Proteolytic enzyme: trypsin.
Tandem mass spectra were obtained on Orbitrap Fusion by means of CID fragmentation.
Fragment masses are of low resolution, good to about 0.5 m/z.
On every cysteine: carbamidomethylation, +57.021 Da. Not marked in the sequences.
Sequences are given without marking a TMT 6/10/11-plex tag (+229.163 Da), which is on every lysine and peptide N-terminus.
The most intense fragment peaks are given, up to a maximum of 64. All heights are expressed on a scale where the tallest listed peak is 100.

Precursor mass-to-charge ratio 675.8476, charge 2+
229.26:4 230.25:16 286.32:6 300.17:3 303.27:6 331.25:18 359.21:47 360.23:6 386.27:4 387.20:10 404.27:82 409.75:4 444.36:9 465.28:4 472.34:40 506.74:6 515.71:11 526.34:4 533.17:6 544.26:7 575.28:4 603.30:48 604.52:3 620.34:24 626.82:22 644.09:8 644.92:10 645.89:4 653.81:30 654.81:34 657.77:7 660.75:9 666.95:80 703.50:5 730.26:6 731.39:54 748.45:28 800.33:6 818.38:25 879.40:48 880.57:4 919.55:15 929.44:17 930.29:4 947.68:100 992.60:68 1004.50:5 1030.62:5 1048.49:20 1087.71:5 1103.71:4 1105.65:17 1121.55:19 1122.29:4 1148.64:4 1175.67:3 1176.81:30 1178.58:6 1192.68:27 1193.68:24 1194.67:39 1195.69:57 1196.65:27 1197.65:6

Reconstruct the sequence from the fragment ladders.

The uncharged mass of the precursor at m/z 675.8476 (2+) is 1349.681 Da.

y series, reading in from the C-terminus, initial value water plus a proton (19.018):
y(n) 303.27: +284.25 = a gap that may be F + H, or H + M(+15.99), or Q + R (this step gives no order)
y(n) 404.27: +101.00 = T
y(n) 533.17: +128.90 = E
y(n) 620.34: +87.17 = S
y(n) 748.45: +128.11 = Q
y(n) 879.40: +130.95 = M
y(n) 992.60: +113.20 = L/I
Step from the last y ion to MH+: 358.09 = E with the terminal +229.16

The b series goes from the N-terminus, and its starting value is a proton (1.007):
b1 359.21: +358.20 = E with the terminal +229.16
b2 472.34: +113.13 = L/I
b3 603.30: +130.96 = M
b4 731.39: +128.09 = Q
b5 818.38: +86.99 = S
b6 947.68: +129.30 = E
b7 1048.49: +100.81 = T
b8 1105.65: +57.16 = G
b9 1176.81: +71.16 = A
Gap between the last b ion and the whole peptide (MH+, less water): 155.87 = R

The peptide assignment is ELMQSETGAR, for which the calculated mass is 1349.681 Da. Caveat: nothing in these steps tells L from I.

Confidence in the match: 0.99
Explained peaks:
* 947.68 = b_6
* 404.27 = y_4
* 666.95 = p-H2O 2+
* 992.60 = y_9
* 731.39 = b_4
* 879.40 = y_8
* 603.30 = b_3
* 359.21 = b_1
* 472.34 = b_2
* 1176.81 = b_9
* 748.45 = y_7
* 818.38 = b_5
* 620.34 = y_6
* 1048.49 = b_7
* 331.25 = a_1
* 1105.65 = b_8
* 929.44 = b_6-H2O
* 919.55 = a_6
* 387.20 = y_4-NH3
* 444.36 = a_2
* 286.32 = y_3-NH3
* 533.17 = y_5
* 360.23 = b_1 isotope
* 800.33 = b_5-H2O
* 730.26 = y_7-H2O
* 303.27 = y_3
* 1087.71 = b_8-H2O
* 703.50 = a_4
* 1030.62 = b_7-H2O
* 575.28 = a_3
* 1148.64 = a_9
* 386.27 = y_4-H2O
* 930.29 = b_6-H2O isotope
* 880.57 = y_8 isotope
* 229.26 = y_2-NH3